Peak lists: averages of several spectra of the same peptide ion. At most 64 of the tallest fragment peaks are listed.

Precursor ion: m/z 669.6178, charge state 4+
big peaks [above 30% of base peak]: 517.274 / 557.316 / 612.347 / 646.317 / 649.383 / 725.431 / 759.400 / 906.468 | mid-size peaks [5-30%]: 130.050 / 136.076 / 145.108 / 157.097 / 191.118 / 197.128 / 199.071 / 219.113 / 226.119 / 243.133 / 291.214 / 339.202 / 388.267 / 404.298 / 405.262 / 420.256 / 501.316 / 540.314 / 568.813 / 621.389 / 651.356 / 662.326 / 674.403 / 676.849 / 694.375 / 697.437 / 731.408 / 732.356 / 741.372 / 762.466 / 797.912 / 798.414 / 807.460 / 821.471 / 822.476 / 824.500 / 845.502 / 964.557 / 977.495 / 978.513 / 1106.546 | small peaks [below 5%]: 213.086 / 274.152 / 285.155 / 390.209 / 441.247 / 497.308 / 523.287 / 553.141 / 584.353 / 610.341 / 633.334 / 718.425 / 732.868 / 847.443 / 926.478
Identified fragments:
mz,ion
291.214,y1
420.256,y2
557.316,y3
694.375,y4
807.460,y5
568.813,y8++
633.334,y9++
676.849,y10++
741.372,y11++
797.912,y12++
847.443,y13++
926.478,y15++
274.152,b1
612.347,b4
725.431,b5
824.500,b6
964.557,b8-H2O
584.353,a4
697.437,a5
339.202,internal-LPQ
145.108,tag ion
798.414,y12++ M+1
ID: [iTRAQ4plex]-ELPQLVASVIESESEILHHEK[iTRAQ4plex]
Assignment confidence: 0.99
Other contenders: none in contention
Mods: an iTRAQ 4-plex tag on the N-terminus and an iTRAQ 4-plex tag on K21 | Formula: C113[13C]6H195N29[15N]2O38 | Calculated monoisotopic mass: 2674.4421 Da | Bond coverage: 15 of 20 | Residues whose order the peaks leave open: L2-Q4, A7-S8, S14-I16

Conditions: The sample is from Plasmodium falciparum. The fragments were produced by HCD.